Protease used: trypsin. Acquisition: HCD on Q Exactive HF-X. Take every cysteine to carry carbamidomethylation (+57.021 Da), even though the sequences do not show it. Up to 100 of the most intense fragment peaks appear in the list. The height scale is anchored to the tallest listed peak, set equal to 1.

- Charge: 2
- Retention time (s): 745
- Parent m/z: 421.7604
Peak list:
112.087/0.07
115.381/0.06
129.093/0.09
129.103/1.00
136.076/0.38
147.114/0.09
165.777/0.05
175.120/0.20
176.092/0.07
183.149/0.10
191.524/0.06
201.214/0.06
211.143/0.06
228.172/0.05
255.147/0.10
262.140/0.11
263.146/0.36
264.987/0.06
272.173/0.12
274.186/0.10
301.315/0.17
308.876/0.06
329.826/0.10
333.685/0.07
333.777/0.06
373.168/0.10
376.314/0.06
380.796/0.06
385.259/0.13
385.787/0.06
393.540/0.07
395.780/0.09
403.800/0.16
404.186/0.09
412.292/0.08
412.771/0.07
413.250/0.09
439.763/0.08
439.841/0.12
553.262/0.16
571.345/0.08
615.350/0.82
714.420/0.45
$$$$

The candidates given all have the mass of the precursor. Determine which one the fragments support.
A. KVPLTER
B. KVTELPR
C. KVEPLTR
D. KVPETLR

Candidate B: KVTELPR. Match counts for b and y ions: 4 for A, 7 for B, 4 for C and 4 for D.

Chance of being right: 0.98
Peak labels: y5 = 615.350, y6 = 714.420, y1 = 175.120, y3 = 385.259, y2 = 272.173, y2-NH3 = 255.147, prec-NH3++ = 413.250, b5 = 571.345, immonium R-NH3 = 112.087, b2-NH3 = 211.143, b2 = 228.172